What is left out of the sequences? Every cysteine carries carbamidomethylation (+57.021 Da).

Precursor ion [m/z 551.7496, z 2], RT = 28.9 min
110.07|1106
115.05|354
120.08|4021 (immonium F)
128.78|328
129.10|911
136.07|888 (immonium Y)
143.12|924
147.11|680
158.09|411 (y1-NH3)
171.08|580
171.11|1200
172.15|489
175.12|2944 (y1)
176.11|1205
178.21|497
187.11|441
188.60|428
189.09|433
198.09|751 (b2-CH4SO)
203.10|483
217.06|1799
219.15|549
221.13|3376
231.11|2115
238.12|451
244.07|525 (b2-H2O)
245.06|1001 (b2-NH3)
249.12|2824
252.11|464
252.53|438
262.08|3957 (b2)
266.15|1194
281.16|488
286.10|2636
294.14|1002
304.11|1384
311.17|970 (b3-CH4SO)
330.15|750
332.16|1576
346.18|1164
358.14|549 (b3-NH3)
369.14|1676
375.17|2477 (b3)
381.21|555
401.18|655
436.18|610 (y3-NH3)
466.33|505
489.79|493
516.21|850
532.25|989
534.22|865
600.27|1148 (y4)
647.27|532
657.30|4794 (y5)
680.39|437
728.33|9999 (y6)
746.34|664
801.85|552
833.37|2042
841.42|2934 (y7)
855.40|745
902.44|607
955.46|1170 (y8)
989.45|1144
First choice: M(ox)NIAGFYDR (near certain)
PTMs: oxidation on M1
Monoisotopic mass: 1101.4913 Da
Precursor mass error: -6.1 ppm
Share of listed intensity explained: 46%
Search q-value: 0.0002
From protein: Uncharacterized protein (Fjoh_1486, A5FJV6)
Residues: 181-189
Observed mass: 1101.485 Da
Order taken from the database: F6-D8

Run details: The sample was sourced from Flavobacterium johnsoniae UW101. Recorded for this sample: strain: UW101; material: soluble fraction; extract: SDS-PAGE gel bands, trypsin digest. Digestion enzyme: trypsin. Run on Orbitrap Fusion Lumos.